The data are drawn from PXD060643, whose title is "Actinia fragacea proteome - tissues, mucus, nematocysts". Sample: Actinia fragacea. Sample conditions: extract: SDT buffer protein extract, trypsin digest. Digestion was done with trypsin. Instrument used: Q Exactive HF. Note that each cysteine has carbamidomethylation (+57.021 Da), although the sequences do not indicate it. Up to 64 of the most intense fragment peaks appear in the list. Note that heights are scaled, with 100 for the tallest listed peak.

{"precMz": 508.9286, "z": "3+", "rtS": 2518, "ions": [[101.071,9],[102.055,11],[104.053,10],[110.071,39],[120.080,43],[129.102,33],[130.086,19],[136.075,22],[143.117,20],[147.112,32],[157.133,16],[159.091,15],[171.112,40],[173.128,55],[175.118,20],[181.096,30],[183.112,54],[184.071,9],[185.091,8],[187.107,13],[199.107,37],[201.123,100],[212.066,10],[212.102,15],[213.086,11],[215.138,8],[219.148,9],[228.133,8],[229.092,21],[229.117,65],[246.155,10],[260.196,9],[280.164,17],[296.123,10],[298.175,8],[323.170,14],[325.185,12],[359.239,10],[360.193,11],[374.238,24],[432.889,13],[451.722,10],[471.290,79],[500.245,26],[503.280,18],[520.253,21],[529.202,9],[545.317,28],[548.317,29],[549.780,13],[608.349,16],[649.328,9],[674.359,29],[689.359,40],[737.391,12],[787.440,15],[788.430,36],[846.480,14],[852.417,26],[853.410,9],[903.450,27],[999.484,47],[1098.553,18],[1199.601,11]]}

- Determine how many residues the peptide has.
  Length: 13 residues.

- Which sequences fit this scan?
  LDPTVFDEHPNLK
Estimated probability: 99%

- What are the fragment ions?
  102.055 Imm-E | 110.071 Imm-H | 120.080 Imm-F | 129.102 y1-H2O | 130.086 y1-NH3 | 147.112 y1 | 171.112 PT-CO internal | 181.096 PT-H2O internal | 185.091 DP-CO internal | 199.107 PT internal | 201.123 a2 | 212.102 PN internal | 213.086 DP internal | 228.133 NL internal | 229.117 b2 | 260.196 y2 | 298.175 a3 | 325.185 PNL internal | 360.193 y6-H2O++ | 374.238 y3 | 432.889 y11+++ | 471.290 y4 | 500.245 y8++ | 529.202 FDEH internal | 549.780 y9++ | 608.349 y5 | 737.391 y6 | 852.417 y7 | 999.484 y8 | 1098.553 y9 | 1199.601 y10